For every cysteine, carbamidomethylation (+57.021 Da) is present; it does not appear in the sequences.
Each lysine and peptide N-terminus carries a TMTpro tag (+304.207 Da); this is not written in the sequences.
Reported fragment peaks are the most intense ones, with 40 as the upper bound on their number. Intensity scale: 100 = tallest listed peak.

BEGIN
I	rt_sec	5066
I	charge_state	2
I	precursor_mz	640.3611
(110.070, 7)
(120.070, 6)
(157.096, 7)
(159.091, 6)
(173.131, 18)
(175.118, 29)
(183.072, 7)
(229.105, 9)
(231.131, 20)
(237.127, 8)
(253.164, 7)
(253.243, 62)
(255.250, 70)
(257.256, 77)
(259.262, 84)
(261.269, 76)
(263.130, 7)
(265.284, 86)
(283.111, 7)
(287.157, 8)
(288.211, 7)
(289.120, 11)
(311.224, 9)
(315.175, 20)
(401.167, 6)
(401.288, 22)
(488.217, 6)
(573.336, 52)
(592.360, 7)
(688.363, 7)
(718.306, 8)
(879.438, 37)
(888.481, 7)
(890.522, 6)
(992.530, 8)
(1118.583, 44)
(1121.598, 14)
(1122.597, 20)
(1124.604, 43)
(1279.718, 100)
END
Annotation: 175.12 is y1; 401.29 is y3; 573.34 is y5; 592.36 is b3; 688.36 is y6; 879.44 is b6; 888.48 is y8; 992.53 is b7; 1279.72 is precursor
Proposed peptides:
- SSLDGDIIR, 99%
Modified residues: only the fixed ones; Calculated mass: 1278.7104 Da; Error: -2.2 ppm; Share of listed intensity explained: 26%; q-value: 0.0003; Neutral mass: 1278.708 Da; Order not shown by the fragments: S2-L3, G5-D6

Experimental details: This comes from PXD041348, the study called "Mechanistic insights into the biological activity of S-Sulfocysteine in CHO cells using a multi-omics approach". The sample was obtained from Cricetulus griseus. Experimental condition: run type: fraction series; strain: CHO-K1 GS; material: cells; extract: tryptic peptides, high pH reversed-phase fraction; fraction: fraction 1. Protease: trypsin. Data acquired on timsTOF Pro.